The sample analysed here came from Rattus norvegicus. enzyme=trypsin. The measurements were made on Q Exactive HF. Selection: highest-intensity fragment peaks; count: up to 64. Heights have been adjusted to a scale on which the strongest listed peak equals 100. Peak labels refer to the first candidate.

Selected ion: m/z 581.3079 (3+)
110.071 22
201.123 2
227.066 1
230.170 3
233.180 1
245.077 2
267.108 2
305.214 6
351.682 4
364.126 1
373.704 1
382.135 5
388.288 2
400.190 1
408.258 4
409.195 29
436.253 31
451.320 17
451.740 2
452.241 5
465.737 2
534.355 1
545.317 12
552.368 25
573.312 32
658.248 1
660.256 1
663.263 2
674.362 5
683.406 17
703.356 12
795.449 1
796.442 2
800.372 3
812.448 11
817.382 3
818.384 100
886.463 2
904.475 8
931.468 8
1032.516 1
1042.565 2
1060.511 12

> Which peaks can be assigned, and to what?
y1 at 451.32 | y2 at 552.37 | y3 at 683.41 | y4 at 812.45 | b1 at 436.25 | b2 at 573.31 | b3(2+) at 351.68 | b4 at 817.38 | b4(2+) at 409.20 | b5(2+) at 465.74 | y2-H2O at 534.36 | b4-H2O(2+) at 400.19 | a1 at 408.26 | a2 at 545.32 | a3 at 674.36 | int. ED-H2O at 227.07 | int. ED at 245.08 | int. HE at 267.11 | int. HED-H2O at 364.13 | int. HED at 382.14 | imm. H at 110.07 | intact tag at 305.21

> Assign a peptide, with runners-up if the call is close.
(+304.21)-MHEDIEMTK(+304.21)
Confidence: confident, 99%

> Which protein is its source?
Excitatory amino acid transporter 2 (Slc1a2, P31596), residues 509 to 517 (shared; other genes: 6).

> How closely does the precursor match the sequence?
m/z calculated: 581.3085. Resulting error: -1.0 ppm.

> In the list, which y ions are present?
y1, y2, y3 and y4.

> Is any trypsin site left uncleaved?
Count: 0.